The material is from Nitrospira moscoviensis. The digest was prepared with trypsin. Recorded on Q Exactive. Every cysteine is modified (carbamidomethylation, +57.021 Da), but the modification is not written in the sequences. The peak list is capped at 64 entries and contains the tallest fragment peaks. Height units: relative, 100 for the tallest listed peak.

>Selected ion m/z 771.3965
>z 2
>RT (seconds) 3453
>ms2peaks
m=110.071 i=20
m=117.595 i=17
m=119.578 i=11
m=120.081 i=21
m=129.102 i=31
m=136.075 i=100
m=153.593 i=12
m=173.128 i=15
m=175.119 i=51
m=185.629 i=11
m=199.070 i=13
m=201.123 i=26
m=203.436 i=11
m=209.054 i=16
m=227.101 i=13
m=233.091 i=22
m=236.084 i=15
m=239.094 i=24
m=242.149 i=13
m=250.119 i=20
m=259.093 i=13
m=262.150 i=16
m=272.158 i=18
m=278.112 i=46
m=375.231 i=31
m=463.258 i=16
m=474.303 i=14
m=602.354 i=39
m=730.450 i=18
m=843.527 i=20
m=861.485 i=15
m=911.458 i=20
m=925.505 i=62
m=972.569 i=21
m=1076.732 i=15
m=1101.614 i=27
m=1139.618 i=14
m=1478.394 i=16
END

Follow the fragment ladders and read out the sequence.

The neutral mass is 1540.778 Da for the 2+ precursor at m/z 771.3965.

The y-ion series, read from the C-terminus, with a start of 19.018 (water plus a proton):
y1 175.119: +156.101 = R
y2 262.150: +87.031 = S
y3 375.231: +113.081 = L/I
y4 474.303: +99.072 = V
y5 602.354: +128.051 = Q
y6 730.450: +128.096 = K
y7 843.527: +113.077 = L/I
y8 972.569: +129.042 = E
y9 1101.614: +129.045 = E
Last y -> MH+ (whole peptide): 440.17 = a gap (residues unknown)

Result: <gap 440.17>EELKQVLSR, incomplete where a mass is shown. Leu and Ile weigh the same, so both are written L.

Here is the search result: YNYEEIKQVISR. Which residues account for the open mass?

Gap 440.17 -> YNY (440.170)
The peptide's calculated mass is 1540.789 Da.

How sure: 99%
Annotated peaks:
Y immonium	136.08
internal IS-CO	173.13
y1	175.12
internal IS	201.12
a2	250.12
y2	262.15
b2	278.11
y3	375.23
y4	474.30
y5	602.35
y6	730.45
y7	843.53
y8	972.57
y9	1101.61